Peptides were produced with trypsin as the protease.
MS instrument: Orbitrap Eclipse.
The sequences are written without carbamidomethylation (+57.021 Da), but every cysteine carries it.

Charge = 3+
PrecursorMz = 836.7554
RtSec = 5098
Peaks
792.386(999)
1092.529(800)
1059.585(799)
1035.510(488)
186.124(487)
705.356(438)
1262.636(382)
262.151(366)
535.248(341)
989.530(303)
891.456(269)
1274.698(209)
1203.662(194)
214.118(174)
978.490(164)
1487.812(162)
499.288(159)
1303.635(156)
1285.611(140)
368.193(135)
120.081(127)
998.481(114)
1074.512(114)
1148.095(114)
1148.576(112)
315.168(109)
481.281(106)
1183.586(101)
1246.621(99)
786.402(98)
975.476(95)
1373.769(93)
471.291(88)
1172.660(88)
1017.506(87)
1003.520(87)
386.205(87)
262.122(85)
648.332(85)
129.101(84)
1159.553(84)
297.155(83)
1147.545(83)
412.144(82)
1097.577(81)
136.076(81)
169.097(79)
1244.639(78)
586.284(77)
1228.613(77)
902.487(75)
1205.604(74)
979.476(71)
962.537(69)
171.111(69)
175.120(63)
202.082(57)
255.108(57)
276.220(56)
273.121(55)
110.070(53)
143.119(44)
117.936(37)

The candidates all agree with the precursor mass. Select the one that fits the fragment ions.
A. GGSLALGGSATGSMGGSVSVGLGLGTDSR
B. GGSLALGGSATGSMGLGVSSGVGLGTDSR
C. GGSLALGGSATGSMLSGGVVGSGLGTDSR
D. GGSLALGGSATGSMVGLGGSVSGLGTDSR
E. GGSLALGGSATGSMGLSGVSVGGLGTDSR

Answer D: GGSLALGGSATGSMVGLGGSVSGLGTDSR.

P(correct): 90%
Fragment matches: 792.386 y8; 1092.529 y12; 1035.510 y11; 705.356 y7; 1262.636 y14; 262.151 y2; 535.248 y5; 891.456 y9; 978.490 y10; 499.288 b6; 1303.635 b16; 1285.611 b16-H2O; 368.193 b5-H2O; 1074.512 y12-H2O; 315.168 b4; 481.281 b6-H2O; 1246.621 b15; 471.291 a6; 1017.506 y11-H2O; 386.205 b5; 648.332 y6; 297.155 b4-H2O; 1147.545 b14; 1244.639 y14-H2O; 1228.613 b15-H2O; 1205.604 y13; 171.111 int(LG); 175.120 y1; 202.082 b3; 273.121 int(GGSA); 143.119 int(LG-CO)